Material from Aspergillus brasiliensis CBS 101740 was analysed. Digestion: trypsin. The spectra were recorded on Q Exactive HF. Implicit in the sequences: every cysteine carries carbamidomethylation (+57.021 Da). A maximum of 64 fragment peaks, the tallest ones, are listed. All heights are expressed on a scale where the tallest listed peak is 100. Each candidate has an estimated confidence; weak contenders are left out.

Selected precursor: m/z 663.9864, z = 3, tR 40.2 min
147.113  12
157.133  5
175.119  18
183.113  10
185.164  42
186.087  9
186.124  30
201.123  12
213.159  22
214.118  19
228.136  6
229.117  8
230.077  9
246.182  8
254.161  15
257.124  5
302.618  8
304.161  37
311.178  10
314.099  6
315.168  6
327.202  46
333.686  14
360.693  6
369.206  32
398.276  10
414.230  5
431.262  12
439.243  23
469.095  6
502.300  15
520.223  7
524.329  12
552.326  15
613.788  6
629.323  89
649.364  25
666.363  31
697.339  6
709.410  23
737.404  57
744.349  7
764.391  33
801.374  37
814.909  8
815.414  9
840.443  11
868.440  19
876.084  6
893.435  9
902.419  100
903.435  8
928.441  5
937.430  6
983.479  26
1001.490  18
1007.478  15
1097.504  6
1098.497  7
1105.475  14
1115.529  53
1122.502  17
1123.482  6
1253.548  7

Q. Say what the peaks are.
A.
mz,ion
147.113,y1 +K
246.182,y2 +V
431.262,y4 +NA
502.300,y5 +A
649.364,y6 +F
764.391,y7 +D
893.435,y8 +E
1007.478,y9 +N
1122.502,y10 +D
1253.548,y11 +M
254.161,b2 +RP
311.178,b3 +G
439.243,b4 +Q
552.326,b5 +I
666.363,b6 +N
333.686,b6 2+
737.404,b7 +A
369.206,b7 2+
868.440,b8 +M
983.479,b9 +D
1097.504,b10 +N
613.788,b11 2+ +E
414.230,y4-NH3
1105.475,y10-NH3
360.693,b7-NH3 2+
524.329,a5
709.410,a7
257.124,internal-ANA

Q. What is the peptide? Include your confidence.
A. RPGQINAMDNEDFANAVK, secure

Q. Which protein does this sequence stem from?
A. Isochorismatase-like domain-containing protein (ASPBRDRAFT_66469, A0A1L9UFA3), residues 84 to 101.

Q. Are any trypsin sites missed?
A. Missed sites: 0.